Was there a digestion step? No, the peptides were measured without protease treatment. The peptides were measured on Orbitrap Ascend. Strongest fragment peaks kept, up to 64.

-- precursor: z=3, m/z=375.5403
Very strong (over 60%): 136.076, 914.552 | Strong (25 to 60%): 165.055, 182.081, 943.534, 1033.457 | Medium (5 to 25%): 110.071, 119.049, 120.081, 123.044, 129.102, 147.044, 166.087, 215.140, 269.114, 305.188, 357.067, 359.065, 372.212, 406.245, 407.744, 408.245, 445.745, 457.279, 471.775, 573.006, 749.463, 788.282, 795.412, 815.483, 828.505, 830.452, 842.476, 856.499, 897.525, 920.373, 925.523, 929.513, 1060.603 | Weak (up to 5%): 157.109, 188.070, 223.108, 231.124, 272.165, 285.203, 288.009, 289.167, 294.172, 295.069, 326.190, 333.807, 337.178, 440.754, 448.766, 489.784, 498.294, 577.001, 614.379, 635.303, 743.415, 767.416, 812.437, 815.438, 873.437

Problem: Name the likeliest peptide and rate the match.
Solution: KKRNSELSY [very strong, 99%]

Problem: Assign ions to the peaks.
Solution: 182.081 y1+, 269.114 y2+, 129.102 b2++, 614.379 b5+, 743.415 b6+, 372.212 b6++, 856.499 b7+, 943.534 b8+, 925.523 b8-H2O+, 828.505 a7+, 136.076 Imm-Y